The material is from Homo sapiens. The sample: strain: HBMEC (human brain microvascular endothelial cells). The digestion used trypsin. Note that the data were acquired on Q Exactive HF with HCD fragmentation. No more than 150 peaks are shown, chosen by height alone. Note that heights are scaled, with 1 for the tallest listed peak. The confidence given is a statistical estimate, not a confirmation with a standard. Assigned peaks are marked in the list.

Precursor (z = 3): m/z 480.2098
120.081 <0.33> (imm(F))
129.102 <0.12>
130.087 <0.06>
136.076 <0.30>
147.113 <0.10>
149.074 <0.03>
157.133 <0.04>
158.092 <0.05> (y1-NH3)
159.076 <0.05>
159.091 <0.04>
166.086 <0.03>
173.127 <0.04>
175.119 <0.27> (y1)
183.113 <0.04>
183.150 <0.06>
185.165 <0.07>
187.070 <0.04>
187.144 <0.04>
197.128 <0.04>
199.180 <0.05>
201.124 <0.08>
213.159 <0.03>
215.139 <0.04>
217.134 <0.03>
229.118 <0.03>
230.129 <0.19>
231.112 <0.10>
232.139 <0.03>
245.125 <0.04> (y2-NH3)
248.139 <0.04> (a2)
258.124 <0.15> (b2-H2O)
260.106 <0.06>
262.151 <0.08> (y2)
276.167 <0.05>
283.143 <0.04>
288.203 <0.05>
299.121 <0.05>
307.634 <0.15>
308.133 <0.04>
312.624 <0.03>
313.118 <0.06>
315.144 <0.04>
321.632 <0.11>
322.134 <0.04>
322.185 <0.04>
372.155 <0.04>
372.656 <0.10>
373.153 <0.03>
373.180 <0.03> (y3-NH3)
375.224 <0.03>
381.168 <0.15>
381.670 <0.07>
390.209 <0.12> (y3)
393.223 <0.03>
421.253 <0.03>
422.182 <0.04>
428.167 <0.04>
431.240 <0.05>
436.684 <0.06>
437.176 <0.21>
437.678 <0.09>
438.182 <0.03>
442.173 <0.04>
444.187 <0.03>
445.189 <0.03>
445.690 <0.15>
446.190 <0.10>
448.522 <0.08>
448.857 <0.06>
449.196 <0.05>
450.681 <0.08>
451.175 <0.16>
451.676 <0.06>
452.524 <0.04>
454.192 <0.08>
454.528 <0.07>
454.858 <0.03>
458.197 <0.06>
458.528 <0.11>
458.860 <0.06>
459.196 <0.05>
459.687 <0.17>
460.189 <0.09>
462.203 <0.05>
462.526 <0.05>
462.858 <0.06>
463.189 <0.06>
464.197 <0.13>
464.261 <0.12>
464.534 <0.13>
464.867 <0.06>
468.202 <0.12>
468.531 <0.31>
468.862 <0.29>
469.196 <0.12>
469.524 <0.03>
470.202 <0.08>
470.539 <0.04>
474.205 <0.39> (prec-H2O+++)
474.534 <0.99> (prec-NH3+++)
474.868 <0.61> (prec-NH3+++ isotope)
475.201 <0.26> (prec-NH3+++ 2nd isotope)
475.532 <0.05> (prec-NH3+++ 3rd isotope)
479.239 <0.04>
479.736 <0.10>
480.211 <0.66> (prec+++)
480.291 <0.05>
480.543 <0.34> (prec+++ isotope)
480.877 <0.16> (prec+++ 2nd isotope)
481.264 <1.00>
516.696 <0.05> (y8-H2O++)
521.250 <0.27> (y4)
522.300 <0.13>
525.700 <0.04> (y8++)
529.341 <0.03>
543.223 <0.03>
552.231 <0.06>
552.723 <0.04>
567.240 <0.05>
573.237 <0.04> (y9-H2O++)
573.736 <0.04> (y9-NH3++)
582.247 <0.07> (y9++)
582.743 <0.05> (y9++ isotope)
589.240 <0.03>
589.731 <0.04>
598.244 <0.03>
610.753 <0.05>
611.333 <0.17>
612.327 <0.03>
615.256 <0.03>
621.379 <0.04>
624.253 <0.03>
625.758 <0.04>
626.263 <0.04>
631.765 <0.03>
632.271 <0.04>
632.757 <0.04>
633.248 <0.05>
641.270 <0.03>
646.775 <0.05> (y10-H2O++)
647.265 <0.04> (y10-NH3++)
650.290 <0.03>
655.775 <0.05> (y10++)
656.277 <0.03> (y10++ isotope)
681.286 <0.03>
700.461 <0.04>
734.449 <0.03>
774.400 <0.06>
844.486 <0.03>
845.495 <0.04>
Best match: QFLSQFEMQSR plus a calcium ion in place of two protons (+37.947 Da), site not determined
Certainty: 0.90
From protein: Cleavage and polyadenylation specificity factor subunit 6 (CPSF6, Q16630)
Neutral mass: 1437.608 Da